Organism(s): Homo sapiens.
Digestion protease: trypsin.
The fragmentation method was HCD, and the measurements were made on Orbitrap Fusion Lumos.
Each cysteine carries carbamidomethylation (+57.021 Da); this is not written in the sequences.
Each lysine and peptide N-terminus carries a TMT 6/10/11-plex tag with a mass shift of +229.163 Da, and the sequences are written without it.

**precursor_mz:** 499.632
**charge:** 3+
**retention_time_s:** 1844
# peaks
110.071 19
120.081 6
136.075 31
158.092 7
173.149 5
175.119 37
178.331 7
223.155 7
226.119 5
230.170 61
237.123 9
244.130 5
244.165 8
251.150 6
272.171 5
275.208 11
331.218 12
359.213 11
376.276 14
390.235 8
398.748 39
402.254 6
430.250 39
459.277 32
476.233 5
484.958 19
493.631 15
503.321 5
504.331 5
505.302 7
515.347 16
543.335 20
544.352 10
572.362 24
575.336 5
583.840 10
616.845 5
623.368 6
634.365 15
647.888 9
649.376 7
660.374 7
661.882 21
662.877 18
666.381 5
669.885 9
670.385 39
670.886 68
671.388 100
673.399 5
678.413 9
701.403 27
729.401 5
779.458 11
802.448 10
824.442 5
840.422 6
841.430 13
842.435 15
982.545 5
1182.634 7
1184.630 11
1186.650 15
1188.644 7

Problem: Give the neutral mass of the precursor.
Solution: (m/z − 1.00728) × 3 = 1495.874 Da.

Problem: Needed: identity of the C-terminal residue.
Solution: Arginine, i.e. R.

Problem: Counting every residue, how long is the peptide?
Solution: Residues: 8.

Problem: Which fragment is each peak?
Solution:
y(1) +R: 175.119
y(4)(2+) +TYK: 398.748
y(7)(2+) +QLE: 583.840
b(1) +T: 331.218
b(2) +Q: 459.277
b(3) +L: 572.362
b(4) +E: 701.403
b(5) +T: 802.448
b(7)(2+) +YK: 661.882
y(1)-NH3: 158.092
y(2)-NH3: 515.347
y(3)-NH3: 678.413
y(4)-NH3: 779.458
y(4)-NH3(2+): 390.235
parent-H2O(3+): 493.631
imm. Y: 136.075
intact tag: 230.170

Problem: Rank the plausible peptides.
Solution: TQLETYKR
Confidence in the match: 99%

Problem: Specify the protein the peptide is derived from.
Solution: Protein Hook homolog 1 (HOOK1, Q9UJC3), residues 369 to 376.

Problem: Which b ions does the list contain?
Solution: b1, b2, b3, b4, b5 and b7.

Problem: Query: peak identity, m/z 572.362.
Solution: For m/z 572.362, the assignment is b(3): the first 3 residues (TQL), charge 1+.

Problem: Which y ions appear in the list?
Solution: y1, y4 and y7.